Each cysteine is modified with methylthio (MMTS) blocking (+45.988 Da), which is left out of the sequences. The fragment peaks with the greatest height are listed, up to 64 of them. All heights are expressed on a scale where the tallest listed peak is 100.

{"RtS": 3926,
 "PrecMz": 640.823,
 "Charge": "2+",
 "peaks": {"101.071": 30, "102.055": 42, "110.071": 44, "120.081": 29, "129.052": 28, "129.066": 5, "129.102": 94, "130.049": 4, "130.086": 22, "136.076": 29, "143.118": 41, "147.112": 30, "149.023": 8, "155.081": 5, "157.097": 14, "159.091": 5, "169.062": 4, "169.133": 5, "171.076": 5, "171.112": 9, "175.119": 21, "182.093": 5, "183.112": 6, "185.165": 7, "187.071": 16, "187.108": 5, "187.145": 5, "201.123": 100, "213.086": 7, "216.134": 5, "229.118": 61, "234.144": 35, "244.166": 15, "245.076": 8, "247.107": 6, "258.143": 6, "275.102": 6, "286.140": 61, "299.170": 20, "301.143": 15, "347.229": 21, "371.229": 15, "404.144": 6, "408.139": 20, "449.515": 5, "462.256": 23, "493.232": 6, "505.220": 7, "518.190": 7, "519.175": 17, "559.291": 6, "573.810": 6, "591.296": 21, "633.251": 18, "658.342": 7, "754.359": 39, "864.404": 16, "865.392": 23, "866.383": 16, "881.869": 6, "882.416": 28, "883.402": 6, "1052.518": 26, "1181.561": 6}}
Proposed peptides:
* VEGIQYEDISK | near certain, 99%
Mods: none; Chemical formula: C56H89N13O21; Monoisotopic mass: 1279.6296 Da; Bonds covered: 10 of 10; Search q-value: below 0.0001; Organism: Homo sapiens; Precursor neutral mass: 1279.631 Da
Labelled peaks: imm Q at 101.071; imm E at 102.055; y(1)-H2O at 129.102; y(1)-NH3 at 130.086; imm Y at 136.076; int. GI-CO at 143.118; y(1) at 147.112; int. EG-H2O at 169.062; int. GI at 171.112; int. EG at 187.071; a(2) at 201.123; y(2)-H2O at 216.134; b(2) at 229.118; y(2) at 234.144; int. ED at 245.076; a(3) at 258.143; b(3) at 286.140; int. GIQ at 299.170; y(3) at 347.229; int. YED at 408.139; y(4) at 462.256; y(5) at 591.296; y(6) at 754.359; y(7)-H2O at 864.404; y(7)-NH3 at 865.392; y(7) at 882.416; y(9) at 1052.518; y(10) at 1181.561

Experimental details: Sample source (organism): Homo sapiens. Experimental condition: material: nuclear extract of leukemia cells; extract: BRD4 immunopurification, on-bead digest. Peptides were produced with trypsin as the protease. Which instrument and fragmentation? Q Exactive and HCD.